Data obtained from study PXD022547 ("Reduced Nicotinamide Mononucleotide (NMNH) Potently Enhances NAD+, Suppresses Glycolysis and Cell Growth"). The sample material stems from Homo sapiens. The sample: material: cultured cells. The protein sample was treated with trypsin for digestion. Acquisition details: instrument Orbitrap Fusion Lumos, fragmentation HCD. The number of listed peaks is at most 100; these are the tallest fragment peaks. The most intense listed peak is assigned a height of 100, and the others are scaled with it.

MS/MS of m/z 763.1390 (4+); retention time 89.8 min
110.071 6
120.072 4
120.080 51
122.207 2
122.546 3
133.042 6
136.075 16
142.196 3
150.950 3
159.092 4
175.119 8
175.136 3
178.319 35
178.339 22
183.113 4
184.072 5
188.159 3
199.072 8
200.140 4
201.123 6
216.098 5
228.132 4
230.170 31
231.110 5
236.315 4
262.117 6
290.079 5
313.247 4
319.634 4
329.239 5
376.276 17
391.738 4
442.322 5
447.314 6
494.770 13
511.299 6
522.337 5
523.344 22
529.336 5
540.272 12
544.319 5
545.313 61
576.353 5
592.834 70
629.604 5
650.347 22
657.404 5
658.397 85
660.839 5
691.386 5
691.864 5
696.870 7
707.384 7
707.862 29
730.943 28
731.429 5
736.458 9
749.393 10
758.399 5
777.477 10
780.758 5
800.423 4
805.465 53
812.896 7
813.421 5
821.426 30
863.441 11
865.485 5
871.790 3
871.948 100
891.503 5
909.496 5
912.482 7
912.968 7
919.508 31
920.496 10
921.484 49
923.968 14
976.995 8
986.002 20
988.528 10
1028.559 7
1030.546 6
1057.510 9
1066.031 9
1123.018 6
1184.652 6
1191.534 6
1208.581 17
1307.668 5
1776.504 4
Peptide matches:
  (tmt)-SLDLFNC(cam)EVTNLN(deam)DYRENVFK(tmt) (95%)
Molecular formula: C129[13C]8H211N31[15N]2O43S; Calculated mass: 3048.5268 Da; Precursor error: +0.0 ppm; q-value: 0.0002; Protein match: Acidic leucine-rich nuclear phosphoprotein 32 family member A (ANP32A, P39687); Residues: 117-137; Organism: Homo sapiens; Observed mass: 3048.527 Da; Stretches of unproven order: S1-D3, N11-L12, R16-E17, N18-V19
Fragment annotation: 120.080 [imm F], 133.042 [imm C(cam)], 136.075 [imm Y], 183.113 [internal VT-H2O], 200.140 [internal NL-CO], 201.123 [internal VT], 216.098 [internal TN], 228.132 [internal NL], 230.170 [cleaved tag], 262.117 [internal FN], 290.079 [internal C(cam)E], 376.276 [y1], 511.299 [y6^2+], 523.344 [y2], 545.313 [b3], 592.834 [y7^2+], 650.347 [y8^2+], 658.397 [b4], 707.862 [y9^2+], 736.458 [y4], 805.465 [b5], 821.426 [y11^2+], 863.441 [y12-NH3^2+], 871.948 [y12^2+], 912.482 [y13-H2O^2+], 912.968 [y13-NH3^2+], 919.508 [b6], 921.484 [y13^2+], 976.995 [y14-H2O^2+], 986.002 [y14^2+], 1057.510 [y15-NH3^2+], 1184.652 [y7], 1208.581 [b8]